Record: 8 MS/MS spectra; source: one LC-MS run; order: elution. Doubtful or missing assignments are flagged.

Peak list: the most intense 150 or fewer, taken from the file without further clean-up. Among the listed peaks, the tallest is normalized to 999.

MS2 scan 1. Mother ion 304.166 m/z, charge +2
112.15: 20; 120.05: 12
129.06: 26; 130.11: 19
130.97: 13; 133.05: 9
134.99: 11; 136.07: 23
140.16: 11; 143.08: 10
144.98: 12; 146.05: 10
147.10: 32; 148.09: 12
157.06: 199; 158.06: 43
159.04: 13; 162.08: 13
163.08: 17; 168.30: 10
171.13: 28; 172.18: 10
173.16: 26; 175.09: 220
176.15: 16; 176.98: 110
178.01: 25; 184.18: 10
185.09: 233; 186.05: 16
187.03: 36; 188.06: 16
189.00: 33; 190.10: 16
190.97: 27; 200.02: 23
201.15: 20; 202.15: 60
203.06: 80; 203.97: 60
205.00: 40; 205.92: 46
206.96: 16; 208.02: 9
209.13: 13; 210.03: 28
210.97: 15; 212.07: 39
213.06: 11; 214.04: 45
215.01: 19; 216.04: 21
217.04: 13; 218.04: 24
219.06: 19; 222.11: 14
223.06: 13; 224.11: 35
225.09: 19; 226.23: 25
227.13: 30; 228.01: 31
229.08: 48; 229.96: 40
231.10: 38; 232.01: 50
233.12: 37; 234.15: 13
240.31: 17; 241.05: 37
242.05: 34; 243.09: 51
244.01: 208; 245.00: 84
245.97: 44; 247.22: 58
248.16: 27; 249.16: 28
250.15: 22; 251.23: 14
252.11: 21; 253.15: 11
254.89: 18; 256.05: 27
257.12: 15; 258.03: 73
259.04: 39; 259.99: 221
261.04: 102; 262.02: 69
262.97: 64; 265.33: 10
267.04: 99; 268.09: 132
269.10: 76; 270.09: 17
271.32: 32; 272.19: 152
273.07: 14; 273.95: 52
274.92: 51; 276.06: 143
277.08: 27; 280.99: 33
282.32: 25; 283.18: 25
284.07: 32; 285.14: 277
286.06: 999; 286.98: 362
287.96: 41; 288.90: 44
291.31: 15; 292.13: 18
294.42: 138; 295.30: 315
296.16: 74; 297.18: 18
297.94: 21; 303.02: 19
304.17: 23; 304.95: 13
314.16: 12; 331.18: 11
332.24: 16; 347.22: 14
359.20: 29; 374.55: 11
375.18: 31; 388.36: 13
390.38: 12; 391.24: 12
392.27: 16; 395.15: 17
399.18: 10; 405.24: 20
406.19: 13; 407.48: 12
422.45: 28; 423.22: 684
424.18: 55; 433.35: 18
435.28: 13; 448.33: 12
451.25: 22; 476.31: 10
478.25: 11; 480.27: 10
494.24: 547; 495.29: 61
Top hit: no peptide assigned

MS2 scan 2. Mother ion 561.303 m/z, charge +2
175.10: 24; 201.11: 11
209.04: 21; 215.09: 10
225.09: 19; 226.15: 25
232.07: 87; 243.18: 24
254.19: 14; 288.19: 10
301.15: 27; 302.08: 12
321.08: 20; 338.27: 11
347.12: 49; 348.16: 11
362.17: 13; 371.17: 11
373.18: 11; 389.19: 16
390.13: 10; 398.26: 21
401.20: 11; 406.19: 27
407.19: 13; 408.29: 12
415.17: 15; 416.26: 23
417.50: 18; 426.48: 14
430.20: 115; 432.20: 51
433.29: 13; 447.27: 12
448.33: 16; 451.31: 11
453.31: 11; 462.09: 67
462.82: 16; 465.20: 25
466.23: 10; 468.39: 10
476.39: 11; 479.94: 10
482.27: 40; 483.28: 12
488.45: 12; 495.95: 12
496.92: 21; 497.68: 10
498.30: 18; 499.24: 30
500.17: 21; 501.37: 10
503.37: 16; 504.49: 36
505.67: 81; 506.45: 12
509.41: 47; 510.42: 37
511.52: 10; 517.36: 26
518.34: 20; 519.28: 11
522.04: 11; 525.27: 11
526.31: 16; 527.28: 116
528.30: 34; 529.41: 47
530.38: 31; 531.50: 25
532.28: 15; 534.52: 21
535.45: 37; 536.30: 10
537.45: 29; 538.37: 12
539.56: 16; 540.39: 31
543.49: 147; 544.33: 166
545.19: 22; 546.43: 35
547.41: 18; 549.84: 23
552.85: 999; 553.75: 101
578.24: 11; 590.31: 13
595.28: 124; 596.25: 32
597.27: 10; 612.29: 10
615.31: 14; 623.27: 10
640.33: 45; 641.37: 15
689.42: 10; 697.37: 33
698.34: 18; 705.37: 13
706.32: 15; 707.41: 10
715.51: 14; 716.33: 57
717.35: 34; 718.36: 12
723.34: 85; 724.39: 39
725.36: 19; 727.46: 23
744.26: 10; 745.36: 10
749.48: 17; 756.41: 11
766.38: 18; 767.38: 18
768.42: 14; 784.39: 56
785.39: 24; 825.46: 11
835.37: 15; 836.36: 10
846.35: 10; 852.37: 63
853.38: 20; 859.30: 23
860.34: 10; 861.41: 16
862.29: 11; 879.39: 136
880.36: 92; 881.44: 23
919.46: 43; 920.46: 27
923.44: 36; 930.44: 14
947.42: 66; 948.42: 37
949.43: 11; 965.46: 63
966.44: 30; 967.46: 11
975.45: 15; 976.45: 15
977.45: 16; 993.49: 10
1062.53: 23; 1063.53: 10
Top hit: RLQEIGSYR
Match confidence: 90%
Molecular formula: C48H80N16O15; Matched intensity: 18%
Labelled peaks:
mz,ion
175.10,y1
321.08,y2-17
398.26,b3
465.20,y4-17
466.23,y4-17+i
482.27,y4
483.28,y4+i
499.24,a4
527.28,b4
528.30,b4+i
595.28,y5
596.25,y5+i
640.33,b5
641.37,b5+i
697.37,b6
698.34,b6+i
784.39,b7
785.39,b7+i
852.37,y7
853.38,y7+i
919.46,a8
965.46,y8
966.44,y8+i

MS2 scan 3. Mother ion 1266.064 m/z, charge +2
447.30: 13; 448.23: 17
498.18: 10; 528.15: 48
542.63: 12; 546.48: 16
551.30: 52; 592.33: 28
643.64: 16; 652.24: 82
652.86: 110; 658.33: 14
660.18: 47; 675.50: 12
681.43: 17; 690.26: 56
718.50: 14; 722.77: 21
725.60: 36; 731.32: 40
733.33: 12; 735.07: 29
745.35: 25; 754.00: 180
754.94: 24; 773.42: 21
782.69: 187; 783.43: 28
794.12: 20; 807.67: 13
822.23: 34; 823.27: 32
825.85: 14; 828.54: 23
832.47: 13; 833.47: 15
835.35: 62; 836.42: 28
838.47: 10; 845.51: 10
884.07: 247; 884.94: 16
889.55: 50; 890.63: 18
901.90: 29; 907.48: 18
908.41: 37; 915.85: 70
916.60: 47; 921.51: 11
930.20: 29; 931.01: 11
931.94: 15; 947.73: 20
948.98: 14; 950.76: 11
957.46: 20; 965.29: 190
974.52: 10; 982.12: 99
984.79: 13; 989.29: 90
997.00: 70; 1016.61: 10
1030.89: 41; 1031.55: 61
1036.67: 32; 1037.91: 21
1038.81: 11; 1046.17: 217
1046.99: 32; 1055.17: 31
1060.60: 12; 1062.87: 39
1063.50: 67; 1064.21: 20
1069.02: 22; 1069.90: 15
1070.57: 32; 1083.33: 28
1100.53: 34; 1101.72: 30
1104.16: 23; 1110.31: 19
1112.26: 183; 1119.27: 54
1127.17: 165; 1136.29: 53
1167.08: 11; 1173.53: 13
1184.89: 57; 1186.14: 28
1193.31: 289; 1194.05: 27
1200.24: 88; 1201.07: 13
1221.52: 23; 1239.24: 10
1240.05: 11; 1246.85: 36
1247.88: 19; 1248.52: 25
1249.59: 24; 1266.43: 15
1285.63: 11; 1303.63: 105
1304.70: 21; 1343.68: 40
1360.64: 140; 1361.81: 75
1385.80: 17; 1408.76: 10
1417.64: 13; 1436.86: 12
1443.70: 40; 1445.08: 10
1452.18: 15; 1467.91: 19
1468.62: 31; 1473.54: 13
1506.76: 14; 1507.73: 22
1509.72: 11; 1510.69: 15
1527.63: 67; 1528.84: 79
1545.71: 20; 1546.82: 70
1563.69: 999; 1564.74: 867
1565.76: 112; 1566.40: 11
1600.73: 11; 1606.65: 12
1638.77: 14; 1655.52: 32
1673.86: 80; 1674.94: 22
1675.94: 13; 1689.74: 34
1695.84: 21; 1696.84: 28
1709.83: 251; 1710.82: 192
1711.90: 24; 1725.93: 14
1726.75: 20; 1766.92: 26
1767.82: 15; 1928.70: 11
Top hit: no peptide assigned

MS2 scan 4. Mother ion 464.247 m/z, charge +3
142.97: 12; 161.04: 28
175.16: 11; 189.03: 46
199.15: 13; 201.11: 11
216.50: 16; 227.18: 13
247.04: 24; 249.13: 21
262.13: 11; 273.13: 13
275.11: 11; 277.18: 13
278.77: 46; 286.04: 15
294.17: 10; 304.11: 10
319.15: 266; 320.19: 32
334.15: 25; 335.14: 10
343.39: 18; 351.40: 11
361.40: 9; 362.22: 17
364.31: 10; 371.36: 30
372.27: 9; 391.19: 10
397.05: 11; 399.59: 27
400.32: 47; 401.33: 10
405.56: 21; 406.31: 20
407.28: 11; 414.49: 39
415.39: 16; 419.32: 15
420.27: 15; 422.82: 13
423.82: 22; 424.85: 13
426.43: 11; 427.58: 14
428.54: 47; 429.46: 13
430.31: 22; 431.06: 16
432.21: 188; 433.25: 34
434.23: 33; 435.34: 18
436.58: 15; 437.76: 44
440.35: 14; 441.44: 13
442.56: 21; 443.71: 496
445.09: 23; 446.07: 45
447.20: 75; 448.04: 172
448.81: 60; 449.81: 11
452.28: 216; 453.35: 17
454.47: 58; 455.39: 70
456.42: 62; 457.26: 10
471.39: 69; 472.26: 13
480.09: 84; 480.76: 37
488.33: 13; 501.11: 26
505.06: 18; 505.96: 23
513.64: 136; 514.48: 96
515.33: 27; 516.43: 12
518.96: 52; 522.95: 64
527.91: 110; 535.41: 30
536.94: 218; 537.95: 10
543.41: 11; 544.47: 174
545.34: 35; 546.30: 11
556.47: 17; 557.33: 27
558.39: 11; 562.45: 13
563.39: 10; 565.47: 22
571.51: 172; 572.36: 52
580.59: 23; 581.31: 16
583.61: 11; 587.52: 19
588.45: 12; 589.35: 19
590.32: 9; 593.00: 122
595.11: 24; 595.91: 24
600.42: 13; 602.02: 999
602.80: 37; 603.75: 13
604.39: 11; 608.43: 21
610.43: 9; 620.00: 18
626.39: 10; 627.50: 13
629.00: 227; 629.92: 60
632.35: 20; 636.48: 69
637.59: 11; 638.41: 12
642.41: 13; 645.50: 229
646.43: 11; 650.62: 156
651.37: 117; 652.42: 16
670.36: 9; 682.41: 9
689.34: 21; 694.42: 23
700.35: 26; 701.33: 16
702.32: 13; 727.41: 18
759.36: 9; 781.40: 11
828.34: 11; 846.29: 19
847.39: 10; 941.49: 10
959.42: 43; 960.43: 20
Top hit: FVAMNSVPIAWR
Match confidence: 35%
Also possible: something else (65%)
Labelled peaks:
mz,ion
247.04,b2
371.36,y6(2+)
432.21,y3
433.25,y3+i
480.09,b9(2+)
959.42,b9
960.43,b9+i

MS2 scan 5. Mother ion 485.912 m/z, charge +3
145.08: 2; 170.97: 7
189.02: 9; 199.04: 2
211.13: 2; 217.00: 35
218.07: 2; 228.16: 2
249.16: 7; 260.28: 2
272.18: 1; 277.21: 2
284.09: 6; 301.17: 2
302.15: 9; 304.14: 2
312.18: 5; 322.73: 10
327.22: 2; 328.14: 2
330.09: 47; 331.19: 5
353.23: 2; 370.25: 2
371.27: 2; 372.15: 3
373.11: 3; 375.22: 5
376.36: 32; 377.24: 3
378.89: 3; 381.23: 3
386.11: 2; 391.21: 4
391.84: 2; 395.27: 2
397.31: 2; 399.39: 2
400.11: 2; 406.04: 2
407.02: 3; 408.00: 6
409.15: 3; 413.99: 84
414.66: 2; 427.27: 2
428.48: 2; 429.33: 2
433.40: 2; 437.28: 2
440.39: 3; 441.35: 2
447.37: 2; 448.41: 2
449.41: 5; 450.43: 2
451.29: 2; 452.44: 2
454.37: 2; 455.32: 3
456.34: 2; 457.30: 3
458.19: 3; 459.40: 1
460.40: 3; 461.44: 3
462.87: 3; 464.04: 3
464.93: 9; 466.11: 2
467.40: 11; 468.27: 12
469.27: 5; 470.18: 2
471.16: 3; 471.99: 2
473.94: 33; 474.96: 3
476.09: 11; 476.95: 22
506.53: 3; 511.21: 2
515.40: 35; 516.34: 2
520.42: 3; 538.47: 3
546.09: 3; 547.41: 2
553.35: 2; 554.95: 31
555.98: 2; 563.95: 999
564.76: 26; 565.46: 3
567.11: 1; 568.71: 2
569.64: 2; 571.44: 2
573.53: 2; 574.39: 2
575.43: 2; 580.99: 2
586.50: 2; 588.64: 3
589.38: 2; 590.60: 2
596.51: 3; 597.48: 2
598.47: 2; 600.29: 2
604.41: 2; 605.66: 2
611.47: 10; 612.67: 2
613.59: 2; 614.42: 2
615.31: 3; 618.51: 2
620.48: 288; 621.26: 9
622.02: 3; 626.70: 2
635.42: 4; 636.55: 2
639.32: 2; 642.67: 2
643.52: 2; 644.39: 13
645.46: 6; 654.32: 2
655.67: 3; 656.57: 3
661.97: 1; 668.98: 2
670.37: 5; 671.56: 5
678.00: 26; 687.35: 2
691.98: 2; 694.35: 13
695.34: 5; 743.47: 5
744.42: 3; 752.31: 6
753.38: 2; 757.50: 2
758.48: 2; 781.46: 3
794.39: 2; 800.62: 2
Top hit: TDIPTFHPGDTVR
Match confidence: 90%
Molecular formula: C64H98N18O21; Matched intensity: 75%
Labelled peaks:
mz,ion
217.00,b2
330.09,b3
376.36,y10(3+)
413.99,y11(3+)
515.40,y9(2+)
554.95,y10-18(2+)
563.95,y10(2+)
620.48,y11(2+)
678.00,y12(2+)

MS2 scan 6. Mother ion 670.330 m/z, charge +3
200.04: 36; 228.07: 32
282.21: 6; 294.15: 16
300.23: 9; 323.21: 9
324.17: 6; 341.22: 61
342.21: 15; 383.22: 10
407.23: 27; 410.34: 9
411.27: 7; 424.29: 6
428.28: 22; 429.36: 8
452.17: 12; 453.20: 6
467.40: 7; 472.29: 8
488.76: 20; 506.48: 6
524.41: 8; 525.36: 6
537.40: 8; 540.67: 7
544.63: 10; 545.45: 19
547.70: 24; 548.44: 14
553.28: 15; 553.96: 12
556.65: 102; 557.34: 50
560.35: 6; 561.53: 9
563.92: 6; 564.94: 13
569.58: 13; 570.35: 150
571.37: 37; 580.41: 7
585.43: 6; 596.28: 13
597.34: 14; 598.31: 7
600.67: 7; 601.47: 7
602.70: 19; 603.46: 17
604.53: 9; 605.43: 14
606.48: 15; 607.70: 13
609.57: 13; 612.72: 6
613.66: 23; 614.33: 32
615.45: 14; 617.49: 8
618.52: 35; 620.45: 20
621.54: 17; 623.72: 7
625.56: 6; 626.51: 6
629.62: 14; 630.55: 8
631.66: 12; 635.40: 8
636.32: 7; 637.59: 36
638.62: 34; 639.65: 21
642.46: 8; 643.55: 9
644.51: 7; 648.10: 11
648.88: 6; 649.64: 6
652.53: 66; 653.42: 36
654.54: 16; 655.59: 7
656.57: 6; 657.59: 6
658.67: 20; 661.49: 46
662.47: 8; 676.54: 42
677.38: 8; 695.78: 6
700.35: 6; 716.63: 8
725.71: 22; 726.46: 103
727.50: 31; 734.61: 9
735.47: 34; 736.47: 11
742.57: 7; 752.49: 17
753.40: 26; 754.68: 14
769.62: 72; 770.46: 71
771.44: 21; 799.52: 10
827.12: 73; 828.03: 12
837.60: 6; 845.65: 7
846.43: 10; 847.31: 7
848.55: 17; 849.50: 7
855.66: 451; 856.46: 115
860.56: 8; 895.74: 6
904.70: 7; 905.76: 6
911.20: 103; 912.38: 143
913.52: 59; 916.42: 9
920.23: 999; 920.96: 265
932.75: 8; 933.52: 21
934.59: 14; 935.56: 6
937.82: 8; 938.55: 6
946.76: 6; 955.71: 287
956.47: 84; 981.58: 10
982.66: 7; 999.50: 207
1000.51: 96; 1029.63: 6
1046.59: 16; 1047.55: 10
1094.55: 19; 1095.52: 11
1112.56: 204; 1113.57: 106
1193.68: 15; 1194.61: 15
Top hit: VAEGDSVFVEKLDAEEGSK
Match confidence: 98%
Molecular formula: C86H137N21O34; Matched intensity: 38%
Labelled peaks:
mz,ion
620.45,y6
676.54,y12(2+)
735.47,y7
736.47,y7+i
769.62,y14(2+)
827.12,y15(2+)
855.66,y16(2+)
911.20,y17-18(2+)
920.23,y17(2+)
955.71,y18(2+)

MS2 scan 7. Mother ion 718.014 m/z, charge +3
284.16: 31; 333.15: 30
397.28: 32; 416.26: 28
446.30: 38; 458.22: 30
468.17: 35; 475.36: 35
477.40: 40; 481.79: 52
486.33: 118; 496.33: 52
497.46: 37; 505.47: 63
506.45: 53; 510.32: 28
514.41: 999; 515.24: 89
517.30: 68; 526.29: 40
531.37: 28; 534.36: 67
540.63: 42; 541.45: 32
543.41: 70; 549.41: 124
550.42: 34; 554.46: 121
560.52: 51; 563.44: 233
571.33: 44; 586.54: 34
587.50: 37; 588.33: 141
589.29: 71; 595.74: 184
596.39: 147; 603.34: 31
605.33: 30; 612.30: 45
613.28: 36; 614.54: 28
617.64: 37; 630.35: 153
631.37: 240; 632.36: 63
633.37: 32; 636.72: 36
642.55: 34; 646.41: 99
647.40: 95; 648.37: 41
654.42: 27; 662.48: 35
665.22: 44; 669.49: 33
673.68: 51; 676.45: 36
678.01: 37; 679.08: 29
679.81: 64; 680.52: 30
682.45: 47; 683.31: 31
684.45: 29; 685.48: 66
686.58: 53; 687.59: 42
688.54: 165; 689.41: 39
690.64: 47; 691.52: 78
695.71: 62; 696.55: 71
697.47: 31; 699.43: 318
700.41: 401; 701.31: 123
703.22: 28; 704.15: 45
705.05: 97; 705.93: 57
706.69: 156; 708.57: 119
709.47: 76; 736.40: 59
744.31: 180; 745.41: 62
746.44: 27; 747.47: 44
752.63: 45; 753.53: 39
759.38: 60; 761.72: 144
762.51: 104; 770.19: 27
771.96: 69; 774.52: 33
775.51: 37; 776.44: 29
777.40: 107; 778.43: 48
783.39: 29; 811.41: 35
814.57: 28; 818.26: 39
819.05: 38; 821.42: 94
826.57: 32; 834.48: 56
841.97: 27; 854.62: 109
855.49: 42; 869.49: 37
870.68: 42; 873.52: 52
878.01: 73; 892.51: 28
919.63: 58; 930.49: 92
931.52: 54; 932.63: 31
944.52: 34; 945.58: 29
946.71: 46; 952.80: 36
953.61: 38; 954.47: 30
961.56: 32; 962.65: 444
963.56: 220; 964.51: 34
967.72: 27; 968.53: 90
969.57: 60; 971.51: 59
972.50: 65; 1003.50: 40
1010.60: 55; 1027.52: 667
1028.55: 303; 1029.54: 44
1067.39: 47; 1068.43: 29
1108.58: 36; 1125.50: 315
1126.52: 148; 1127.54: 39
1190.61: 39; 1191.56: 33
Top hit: not identified

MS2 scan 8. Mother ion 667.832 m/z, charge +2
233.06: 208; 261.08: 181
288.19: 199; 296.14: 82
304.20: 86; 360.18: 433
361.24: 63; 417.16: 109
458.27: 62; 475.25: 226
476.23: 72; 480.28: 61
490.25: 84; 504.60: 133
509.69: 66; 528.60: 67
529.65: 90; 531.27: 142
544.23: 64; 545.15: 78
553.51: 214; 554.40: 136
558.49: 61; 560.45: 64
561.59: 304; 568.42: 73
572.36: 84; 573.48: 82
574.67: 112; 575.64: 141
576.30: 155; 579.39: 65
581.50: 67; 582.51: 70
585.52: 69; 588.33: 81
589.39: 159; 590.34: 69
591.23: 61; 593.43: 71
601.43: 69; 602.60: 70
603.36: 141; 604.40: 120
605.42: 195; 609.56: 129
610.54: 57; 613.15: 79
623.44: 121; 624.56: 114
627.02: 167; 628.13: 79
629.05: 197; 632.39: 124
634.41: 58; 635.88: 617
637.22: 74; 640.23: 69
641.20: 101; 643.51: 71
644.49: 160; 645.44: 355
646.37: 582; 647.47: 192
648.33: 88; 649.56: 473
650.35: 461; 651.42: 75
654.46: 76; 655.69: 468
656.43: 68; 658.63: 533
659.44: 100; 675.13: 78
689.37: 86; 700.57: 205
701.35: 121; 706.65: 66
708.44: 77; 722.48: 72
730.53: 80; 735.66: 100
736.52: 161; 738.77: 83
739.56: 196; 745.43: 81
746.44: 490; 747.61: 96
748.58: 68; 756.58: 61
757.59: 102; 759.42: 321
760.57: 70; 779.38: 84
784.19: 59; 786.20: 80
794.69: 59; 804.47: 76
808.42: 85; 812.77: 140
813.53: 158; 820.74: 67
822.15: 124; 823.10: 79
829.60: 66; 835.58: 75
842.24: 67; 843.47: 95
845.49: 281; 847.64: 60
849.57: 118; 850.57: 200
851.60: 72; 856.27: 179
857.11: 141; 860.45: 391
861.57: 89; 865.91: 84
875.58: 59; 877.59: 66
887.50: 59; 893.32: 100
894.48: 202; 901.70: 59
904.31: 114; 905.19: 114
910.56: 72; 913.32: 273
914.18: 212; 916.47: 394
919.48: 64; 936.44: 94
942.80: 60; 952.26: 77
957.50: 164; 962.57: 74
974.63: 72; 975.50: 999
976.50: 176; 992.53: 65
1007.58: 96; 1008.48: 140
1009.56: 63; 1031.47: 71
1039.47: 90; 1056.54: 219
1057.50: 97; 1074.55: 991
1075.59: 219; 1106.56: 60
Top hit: M[Oxidation]IVDTLDNLER
Match confidence: 95%
Molecular formula: C55H95N15O21S; Matched intensity: 31%
Labelled peaks:
mz,ion
233.06,a2
261.08,b2
304.20,y2
360.18,b3
361.24,b3+i
417.16,y3
475.25,b4
476.23,b4+i
531.27,y4
576.30,b5
646.37,y5
647.47,y5+i
658.63,parent-18(2+)
689.37,b6
759.42,y6
760.57,y6+i
804.47,b7
843.47,y7-17
860.45,y7
861.57,y7+i
957.50,y8-18
975.50,y8
976.50,y8+i
1031.47,b9
1056.54,y9-18
1074.55,y9
1075.59,y9+i

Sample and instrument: Cleavage enzyme: trypsin. The fragmentation method was CID, and the measurements were made on LTQ Orbitrap Velos. Fragment tolerance: 0.5 m/z.